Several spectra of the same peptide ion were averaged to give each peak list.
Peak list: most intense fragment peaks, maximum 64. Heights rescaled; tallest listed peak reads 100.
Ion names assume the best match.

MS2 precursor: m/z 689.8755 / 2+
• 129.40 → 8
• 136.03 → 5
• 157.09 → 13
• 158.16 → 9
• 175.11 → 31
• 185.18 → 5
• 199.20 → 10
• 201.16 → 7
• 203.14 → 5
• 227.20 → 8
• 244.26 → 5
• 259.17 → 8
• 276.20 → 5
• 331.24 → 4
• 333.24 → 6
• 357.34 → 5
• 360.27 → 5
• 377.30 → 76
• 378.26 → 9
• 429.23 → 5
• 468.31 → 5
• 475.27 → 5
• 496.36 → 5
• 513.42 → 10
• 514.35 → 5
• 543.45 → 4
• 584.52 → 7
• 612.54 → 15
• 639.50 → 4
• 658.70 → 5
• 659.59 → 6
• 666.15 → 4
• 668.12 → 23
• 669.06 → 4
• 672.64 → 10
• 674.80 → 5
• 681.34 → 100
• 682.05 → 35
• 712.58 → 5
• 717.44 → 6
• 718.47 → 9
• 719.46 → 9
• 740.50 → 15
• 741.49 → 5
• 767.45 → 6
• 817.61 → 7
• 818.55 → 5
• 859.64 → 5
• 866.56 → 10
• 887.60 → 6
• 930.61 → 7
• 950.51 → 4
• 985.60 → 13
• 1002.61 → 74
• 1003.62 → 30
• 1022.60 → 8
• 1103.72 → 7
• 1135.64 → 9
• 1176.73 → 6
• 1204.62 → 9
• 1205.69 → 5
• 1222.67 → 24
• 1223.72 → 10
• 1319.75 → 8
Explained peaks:
* 681.34 = precursor-18^2
* 377.30 = y3
* 1002.61 = b9
* 175.11 = y1
* 1003.62 = b9 13C
* 1222.67 = y11
* 740.50 = b7
* 612.54 = b6
* 985.60 = b9-17
* 157.09 = y1-18
* 866.56 = y7
* 513.42 = b5
* 1223.72 = y11 13C
* 1135.64 = y10
* 378.26 = y3 13C
* 1204.62 = b11
* 227.20 = b2-17
* 1022.60 = y9
* 259.17 = y2-17
* 1103.72 = b10
* 584.52 = a6
* 887.60 = b8
* 1176.73 = a11
* 767.45 = y6
* 360.27 = y3-17
* 475.27 = y4-17
* 859.64 = a8
* 276.20 = y2
* 496.36 = b5-17
* 244.26 = b2
* 357.34 = b3
* 712.58 = a7
* 741.49 = b7 13C
* 639.50 = y5
Ranking:
1. RSLGVVQFDTTR - 99%
PTMs: none | Monoisotopic mass: 1377.7365 Da | Intensity explained: 71% | Bonds covered: 10 of 11 | Order not shown by the fragments: G4-V5

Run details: In terms of species, the sample is from Zea mays. The fragmentation method was HCD. The fragment scans are low resolution (about ±0.5 m/z).